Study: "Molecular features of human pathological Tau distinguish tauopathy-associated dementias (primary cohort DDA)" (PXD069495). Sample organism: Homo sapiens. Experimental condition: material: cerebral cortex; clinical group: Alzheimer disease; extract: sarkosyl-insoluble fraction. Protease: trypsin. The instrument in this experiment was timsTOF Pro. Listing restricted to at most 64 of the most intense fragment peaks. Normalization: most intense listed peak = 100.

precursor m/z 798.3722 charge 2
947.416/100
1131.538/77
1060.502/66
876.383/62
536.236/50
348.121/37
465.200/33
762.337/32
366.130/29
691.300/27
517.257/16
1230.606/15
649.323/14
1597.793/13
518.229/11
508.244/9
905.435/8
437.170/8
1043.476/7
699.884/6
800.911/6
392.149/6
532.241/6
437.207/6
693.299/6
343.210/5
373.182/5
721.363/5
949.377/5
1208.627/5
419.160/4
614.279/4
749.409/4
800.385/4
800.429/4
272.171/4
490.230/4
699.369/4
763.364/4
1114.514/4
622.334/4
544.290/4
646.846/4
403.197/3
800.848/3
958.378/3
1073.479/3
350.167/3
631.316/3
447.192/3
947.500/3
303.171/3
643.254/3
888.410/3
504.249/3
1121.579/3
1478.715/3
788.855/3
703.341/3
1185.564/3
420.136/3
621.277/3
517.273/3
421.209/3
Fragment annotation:
272.171	y2 +PR
343.210	y3 +A
517.257	y4 +C(pam)
691.300	y5 +C(pam)
762.337	y6 +A
876.383	y7 +N
947.416	y8 +A
1060.502	y9 +I
1131.538	y10 +A
1230.606	y11 +V
366.130	b3 +DSY
465.200	b4 +V
536.236	b5 +A
649.323	b6 +I
905.435	b9 +ANA
1043.476	y9-NH3
1114.514	y10-NH3
348.121	b3-H2O
447.192	b4-H2O
518.229	b5-H2O
631.316	b6-H2O
888.410	b9-NH3
420.136	internal-AC(pam)C(pam)
421.209	internal-SYVA
Assignment: DSYVAIANAC(pam)C(pam)APR
Estimated confidence: very high, 99%
Molecular formula: C66H106N20O22S2; Backbone bonds with an ion: 10 of 13; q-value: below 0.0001; Organism: Homo sapiens